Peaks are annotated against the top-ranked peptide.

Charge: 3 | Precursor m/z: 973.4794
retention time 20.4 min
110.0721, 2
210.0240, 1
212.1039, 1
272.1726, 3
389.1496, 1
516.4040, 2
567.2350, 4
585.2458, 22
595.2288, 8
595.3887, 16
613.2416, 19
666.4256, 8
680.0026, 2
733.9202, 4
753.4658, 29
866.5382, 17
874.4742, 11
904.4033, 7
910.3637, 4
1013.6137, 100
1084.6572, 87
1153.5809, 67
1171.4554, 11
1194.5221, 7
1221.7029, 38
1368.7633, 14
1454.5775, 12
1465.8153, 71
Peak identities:
272.1726 → y2 +PR
595.3887 → y5 +PII
666.4256 → y6 +A
753.4658 → y7 +S
866.5382 → y8 +L
1013.6137 → y9 +F
1084.6572 → y10 +A
1221.7029 → y11 +H
1368.7633 → y12 +F
1465.8153 → y13 +P
874.4742 → y16(2+) +PNA
1153.5809 → y22(2+)
389.1496 → b3 +VEC(cam)
613.2416 → b5 +SH
910.3637 → b8 +PEA
1171.4554 → b11 +SSS
595.2288 → b5-H2O
212.1039 → internal-PN
110.0721 → immonium H
Candidate: VEC(cam)SHPEASSSPNAPFHAFLSAPIIPR
How sure: 99%
Calculated mass: 2917.4181 Da
Organism: Toxoplasma gondii

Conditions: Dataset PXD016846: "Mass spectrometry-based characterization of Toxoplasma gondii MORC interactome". Species listed for the study: Toxoplasma gondii RH and Toxoplasma gondii PRU. Sample conditions: genotype: HA-Flag-tagged MORC, ku80 knockout; material: parasite cell extract, affinity purified eluate gel band; treatment: anti-FLAG pull-down of MORC. Peptides were produced with trypsin as the protease.